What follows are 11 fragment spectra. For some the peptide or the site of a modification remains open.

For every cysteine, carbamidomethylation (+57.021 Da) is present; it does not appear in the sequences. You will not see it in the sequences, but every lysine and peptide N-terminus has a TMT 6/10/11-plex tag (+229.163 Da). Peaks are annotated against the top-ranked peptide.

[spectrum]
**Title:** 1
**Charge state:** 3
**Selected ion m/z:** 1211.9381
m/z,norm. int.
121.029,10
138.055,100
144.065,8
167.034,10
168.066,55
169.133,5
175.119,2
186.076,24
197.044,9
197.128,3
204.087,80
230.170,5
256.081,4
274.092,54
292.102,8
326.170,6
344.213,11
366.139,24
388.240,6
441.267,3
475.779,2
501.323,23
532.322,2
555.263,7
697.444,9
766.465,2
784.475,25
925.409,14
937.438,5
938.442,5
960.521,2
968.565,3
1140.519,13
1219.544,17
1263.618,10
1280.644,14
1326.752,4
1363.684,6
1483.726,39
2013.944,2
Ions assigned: 175.119 y1; 555.263 y4; 925.409 y8; 388.240 b2; 501.323 b3; 697.444 b5; 784.475 b6; 968.565 b8; 1326.752 b12; 1219.544 y11-98; 2013.944 y18-98; 766.465 b6-18; 230.170 intact tag
Candidate: SALPVSPSISSAPVPVEIENLPQS[Phospho]PGTDQHDR
Probability: 90%
Not ruled out: -
Mods: phosphorylation on S24
Backbone bonds with an ion: 9 of 31
Observed mass: 3632.792 Da

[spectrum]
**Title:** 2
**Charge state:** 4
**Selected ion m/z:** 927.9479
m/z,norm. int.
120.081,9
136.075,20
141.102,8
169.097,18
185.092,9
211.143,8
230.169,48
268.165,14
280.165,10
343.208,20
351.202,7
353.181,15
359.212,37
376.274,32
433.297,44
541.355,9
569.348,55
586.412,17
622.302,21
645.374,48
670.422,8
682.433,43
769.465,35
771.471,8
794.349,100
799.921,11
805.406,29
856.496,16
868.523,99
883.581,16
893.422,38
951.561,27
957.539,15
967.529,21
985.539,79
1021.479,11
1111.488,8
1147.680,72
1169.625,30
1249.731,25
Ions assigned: 376.274 y1; 433.297 y2; 645.374 y4; 805.406 y5; 622.302 b3; 794.349 b5; 893.422 b6; 1021.479 b7; 136.075 immonium Y; 230.169 intact tag
Candidate: NYDGDVQSDSVAQGYGSLGMMTSVLVCPDGK
Probability: 90%
Not ruled out: -
Mods: only the fixed ones
Backbone bonds with an ion: 8 of 30
Observed mass: 3707.762 Da

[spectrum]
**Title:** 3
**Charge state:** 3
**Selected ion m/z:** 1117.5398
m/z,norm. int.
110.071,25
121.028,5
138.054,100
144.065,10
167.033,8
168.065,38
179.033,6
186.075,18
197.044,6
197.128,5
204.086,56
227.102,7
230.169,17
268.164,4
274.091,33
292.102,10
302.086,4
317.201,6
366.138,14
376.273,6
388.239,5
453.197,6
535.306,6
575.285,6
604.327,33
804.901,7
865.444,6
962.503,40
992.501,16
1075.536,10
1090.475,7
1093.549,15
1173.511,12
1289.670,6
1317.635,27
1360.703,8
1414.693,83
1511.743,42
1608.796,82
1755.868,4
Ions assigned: 865.444 y9; 962.503 y10; 1317.635 y13; 1414.693 y14; 1511.743 y15; 1608.796 y16; 804.901 y16(2+); 1755.868 y17; 317.201 b1; 388.239 b2; 535.306 b3; 1090.475 b7; 604.327 b4-98; 992.501 b7-98; 1093.549 b8-98; 1173.511 b8-18; 1289.670 b10-98; 1360.703 b11-98; 197.128 PV internal; 227.102 PE internal; 268.164 PVA internal; 453.197 PPEE internal; 110.071 immonium H; 230.169 intact tag
Candidate: SAFS[Phospho]PYQTPVAHFPPPPEEPTATAAFGAR
Probability: 99%
Not ruled out: -
Mods: phosphorylation on S4
Backbone bonds with an ion: 11 of 28
Observed mass: 3349.598 Da

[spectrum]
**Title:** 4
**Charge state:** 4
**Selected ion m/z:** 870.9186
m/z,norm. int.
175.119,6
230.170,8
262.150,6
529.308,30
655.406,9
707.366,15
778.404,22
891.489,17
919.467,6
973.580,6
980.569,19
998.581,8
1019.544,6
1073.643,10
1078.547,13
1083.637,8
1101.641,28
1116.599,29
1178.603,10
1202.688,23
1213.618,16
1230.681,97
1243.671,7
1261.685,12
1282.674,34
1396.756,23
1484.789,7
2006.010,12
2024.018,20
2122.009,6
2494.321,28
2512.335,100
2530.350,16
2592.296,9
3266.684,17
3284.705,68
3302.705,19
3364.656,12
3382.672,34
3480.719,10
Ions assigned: 175.119 y1; 262.150 y2; 529.308 y5; 2122.009 y17; 1078.547 b7; 1484.789 y12-98; 2024.018 y17-98; 655.406 b4-98; 980.569 b7-98; 1261.685 b10-98; 230.170 intact tag
Candidate: RS[Phospho]SLPLDHGSPAQENPESEKSS[Phospho]PAVSR
Probability: 25%
Not ruled out: RSS[Phospho]LPLDHGSPAQENPESEKSS[Phospho]PAVSR [20%]; RSSLPLDHGS[Phospho]PAQENPESEKSS[Phospho]PAVSR [15%]; RS[Phospho]SLPLDHGSPAQENPES[Phospho]EKSSPAVSR [5%]; anything else [35%]
These differ only in where the modification sits.
Observed mass: 3479.645 Da

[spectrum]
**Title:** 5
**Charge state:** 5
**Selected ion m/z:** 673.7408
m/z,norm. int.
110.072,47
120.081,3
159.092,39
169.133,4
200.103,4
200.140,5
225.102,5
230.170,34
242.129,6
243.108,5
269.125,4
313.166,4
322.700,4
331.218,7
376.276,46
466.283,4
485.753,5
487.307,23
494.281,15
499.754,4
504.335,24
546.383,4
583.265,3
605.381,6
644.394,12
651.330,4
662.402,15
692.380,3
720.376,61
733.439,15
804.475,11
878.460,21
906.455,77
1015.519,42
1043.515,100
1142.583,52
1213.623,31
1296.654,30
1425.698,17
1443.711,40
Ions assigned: 376.276 y1; 504.335 y2; 605.381 y3; 662.402 y4; 733.439 y5; 804.475 y6; 331.218 b1; 494.281 b2; 720.376 b4; 906.455 b5; 1043.515 b6; 1142.583 b7; 1213.623 b8; 1443.711 b10; 487.307 y2-17; 644.394 y4-18; 322.700 y4-18(2+); 1296.654 b9-18; 1425.698 b10-18; 466.283 a2; 692.380 a4; 878.460 a5; 1015.519 a6; 200.103 QA internal; 243.108 QN internal; 110.072 immonium H; 159.092 immonium W; 230.170 intact tag
Candidate: TYPEWHVATEPVAT[Phospho]WQNIQAAGTQK
Probability: 95%
Not ruled out: -
Mods: phosphorylation on T14
Backbone bonds with an ion: 14 of 24
Observed mass: 3363.668 Da

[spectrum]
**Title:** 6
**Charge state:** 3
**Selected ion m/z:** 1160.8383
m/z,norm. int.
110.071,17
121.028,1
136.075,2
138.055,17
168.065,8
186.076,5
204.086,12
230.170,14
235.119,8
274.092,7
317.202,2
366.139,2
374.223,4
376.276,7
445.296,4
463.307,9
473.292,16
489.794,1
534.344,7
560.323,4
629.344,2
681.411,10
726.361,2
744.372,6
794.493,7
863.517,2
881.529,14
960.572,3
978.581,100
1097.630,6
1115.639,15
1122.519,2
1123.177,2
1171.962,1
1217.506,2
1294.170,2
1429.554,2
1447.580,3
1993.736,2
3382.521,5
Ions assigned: 376.276 y1; 463.307 y2; 534.344 y3; 681.411 y4; 794.493 y5; 881.529 y6; 978.581 y7; 489.794 y7(2+); 1115.639 y8; 317.202 b1; 374.223 b2; 473.292 b3; 560.323 b4; 863.517 y6-18; 960.572 y7-18; 1097.630 y8-18; 629.344 b5-98; 744.372 b6-98; 1217.506 b10-98; 445.296 a3; 235.119 HP internal; 110.071 immonium H; 136.075 immonium Y; 230.170 intact tag
Candidate: SGVSS[Phospho]DNEDDDDEEDGNYLHPSLFASK
Probability: 95%
Not ruled out: -
Mods: phosphorylation on S5
Backbone bonds with an ion: 12 of 26
Observed mass: 3479.493 Da

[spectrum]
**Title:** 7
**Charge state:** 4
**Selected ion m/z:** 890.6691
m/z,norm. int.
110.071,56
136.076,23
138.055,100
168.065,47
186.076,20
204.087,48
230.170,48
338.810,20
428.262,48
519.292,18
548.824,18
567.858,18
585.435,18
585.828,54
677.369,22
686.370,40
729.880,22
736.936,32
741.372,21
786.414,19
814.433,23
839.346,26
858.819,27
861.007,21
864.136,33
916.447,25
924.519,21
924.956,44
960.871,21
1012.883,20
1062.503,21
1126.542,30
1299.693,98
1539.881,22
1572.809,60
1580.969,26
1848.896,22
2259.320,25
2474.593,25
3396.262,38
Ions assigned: 428.262 y4; 839.346 y7; 585.828 b8(2+); 1299.693 b9; 786.414 b12(2+); 1848.896 b14; 924.956 b14(2+); 741.372 y7-98; 916.447 b14-17(2+); 110.071 immonium H; 136.076 immonium Y; 230.170 intact tag
Candidate: ERPISMINEASNYNVTSDYAVHPM[Oxidation]S[Phospho]PVGR
Probability: 60%
Not ruled out: anything else [40%]
Observed mass: 3558.647 Da

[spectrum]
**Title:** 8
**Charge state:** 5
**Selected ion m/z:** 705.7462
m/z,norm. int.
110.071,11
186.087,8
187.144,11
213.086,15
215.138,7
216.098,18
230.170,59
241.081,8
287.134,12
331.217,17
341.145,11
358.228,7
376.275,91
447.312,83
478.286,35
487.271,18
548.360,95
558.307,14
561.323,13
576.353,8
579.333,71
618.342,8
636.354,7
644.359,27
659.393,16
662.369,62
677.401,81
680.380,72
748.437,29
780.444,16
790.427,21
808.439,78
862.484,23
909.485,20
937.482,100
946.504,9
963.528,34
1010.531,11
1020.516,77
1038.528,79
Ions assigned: 376.275 y1; 447.312 y2; 576.353 y3; 358.228 b1; 487.271 b2; 558.307 b3; 110.071 immonium H; 230.170 intact tag
Candidate: QEAS[Phospho]TGQSPEDHASLAPPLSPDHSSLEAK
Probability: 20%
Not ruled out: QEASTGQS[Phospho]PEDHASLAPPLSPDHSSLEAK [15%]; QEAST[Phospho]GQSPEDHASLAPPLSPDHSSLEAK [10%]; QEASTGQSPEDHASLAPPLSPDHSS[Phospho]LEAK [5%]; anything else [50%]
These differ only in where the modification sits.
Observed mass: 3523.695 Da

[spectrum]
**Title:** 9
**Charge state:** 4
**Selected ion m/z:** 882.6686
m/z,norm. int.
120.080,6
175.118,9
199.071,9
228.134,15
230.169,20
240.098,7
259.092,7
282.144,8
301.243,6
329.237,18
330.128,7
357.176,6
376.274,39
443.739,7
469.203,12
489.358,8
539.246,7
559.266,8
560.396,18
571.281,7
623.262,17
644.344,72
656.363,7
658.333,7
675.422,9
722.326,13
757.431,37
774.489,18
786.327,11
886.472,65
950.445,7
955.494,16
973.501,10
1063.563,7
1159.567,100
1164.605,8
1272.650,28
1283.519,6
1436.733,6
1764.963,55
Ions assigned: 175.118 y1; 623.262 y5; 786.327 y6; 329.237 b1; 644.344 b4; 757.431 b5; 886.472 b6; 973.501 b7; 1159.567 b9; 1272.650 b10; 559.266 y5-64; 722.326 y6-64; 950.445 y8-64; 955.494 b7-18; 301.243 a1; 228.134 VQ internal; 259.092 EE internal; 330.128 AEE internal; 357.176 EVQ internal; 230.169 intact tag
Candidate: VAEDLESEGLMAEEVQAVQQQEVYGM[Oxidation]M[Oxidation]PR
Probability: 90%
Not ruled out: -
Mods: oxidation on M26 and oxidation on M27
Backbone bonds with an ion: 10 of 28
Observed mass: 3526.645 Da

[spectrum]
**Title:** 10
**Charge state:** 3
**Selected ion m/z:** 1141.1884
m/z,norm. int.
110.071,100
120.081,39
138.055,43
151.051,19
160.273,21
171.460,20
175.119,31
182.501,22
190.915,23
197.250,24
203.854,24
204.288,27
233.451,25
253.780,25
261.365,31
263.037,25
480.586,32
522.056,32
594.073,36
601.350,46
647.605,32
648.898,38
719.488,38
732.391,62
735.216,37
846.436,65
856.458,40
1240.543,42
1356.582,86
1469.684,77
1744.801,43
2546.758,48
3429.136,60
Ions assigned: 175.119 y1; 1356.582 y11; 1469.684 y12; 601.350 b4; 732.391 b5; 846.436 b6; 1744.801 b14; 110.071 immonium H; 120.081 immonium F
Candidate: VGQSMNMGSDFDVFAHITNNTAEEYVCR
Probability: 90%
Not ruled out: -
Mods: only the fixed ones
Backbone bonds with an ion: 7 of 27
Observed mass: 3420.543 Da

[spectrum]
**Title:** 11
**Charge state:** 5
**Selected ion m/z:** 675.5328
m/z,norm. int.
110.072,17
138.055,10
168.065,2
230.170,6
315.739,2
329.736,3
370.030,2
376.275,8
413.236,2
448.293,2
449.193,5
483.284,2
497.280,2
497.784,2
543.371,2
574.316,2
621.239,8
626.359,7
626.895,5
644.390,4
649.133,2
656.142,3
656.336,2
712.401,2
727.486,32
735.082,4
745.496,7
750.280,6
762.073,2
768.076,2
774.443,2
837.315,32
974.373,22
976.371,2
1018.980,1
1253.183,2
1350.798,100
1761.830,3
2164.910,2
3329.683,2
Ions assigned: 449.193 y3; 621.239 y5; 750.280 y6; 837.315 y7; 974.373 y8; 329.736 b2(2+); 413.236 b3(2+); 497.280 b5(2+); 574.316 b7(2+); 727.486 b3-98; 448.293 b5-98(2+); 110.072 immonium H; 230.170 intact tag
Candidate: AKS[Phospho]PAPGLASGDRPPSVSSVHSEGDCNR
Probability: 90%
Not ruled out: -
Mods: phosphorylation on S3
Backbone bonds with an ion: 9 of 27
Observed mass: 3372.628 Da

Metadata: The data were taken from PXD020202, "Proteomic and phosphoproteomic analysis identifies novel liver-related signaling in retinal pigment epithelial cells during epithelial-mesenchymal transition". The sample comes from Homo sapiens. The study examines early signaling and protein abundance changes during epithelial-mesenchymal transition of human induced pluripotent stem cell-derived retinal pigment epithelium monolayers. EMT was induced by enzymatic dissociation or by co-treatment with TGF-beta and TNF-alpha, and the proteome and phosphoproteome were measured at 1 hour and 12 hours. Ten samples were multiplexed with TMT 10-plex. Peptides were generated by digestion with trypsin. The spectra were recorded on Q Exactive. Where isotope peaks gave a fragment's charge, it was converted to its singly charged m/z.